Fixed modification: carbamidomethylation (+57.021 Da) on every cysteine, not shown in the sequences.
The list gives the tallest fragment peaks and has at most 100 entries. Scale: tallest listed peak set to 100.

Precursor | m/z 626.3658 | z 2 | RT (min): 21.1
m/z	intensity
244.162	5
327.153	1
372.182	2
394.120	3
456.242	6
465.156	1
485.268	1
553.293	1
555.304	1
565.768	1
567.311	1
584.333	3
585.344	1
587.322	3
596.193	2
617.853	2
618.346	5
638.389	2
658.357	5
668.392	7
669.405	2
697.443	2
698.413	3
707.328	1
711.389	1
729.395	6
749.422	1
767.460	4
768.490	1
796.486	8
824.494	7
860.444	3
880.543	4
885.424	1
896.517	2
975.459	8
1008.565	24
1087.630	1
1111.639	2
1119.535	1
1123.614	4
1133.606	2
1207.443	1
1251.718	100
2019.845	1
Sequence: KNELVIVPDPK
How sure: secure, 99%
Molecular formula: C57H98N14O17; Precursor mass error: -5.1 ppm; Share of listed intensity explained: 69%; Cleavages seen: 6 of 10; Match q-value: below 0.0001; Protein: Roadblock/LAMTOR2 domain-containing protein (PDIGIT_LOCUS1338, A0A9W4XH38); Position in protein: 113-123; Species: Periconia digitata; Order not shown by the fragments: K1-E3, P8-D9, P10-K11
Annotated peaks: 244.162 y(2), 372.182 b(3), 456.242 y(4), 485.268 b(4), 555.304 y(5), 567.311 b(5)-17, 584.333 b(5), 617.853 parent-17^2+, 668.392 y(6), 767.460 y(7), 768.490 a(7), 796.486 b(7), 880.543 y(8), 1008.565 b(9), 1251.718 parent
Looks chimeric with: DYDMAANAVAGR (2+), giving 394.120 b(3), 587.322 y(6), 596.193 b(5), 658.357 y(7), 729.395 y(8), 975.459 y(10)

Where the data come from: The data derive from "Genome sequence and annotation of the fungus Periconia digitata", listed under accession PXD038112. Sample species: Periconia digitata. Experimental condition: strain: Y3 (CNCM I-4278); material: mycelium. The digesting enzyme was trypsin. MS/MS acquired on timsTOF Pro.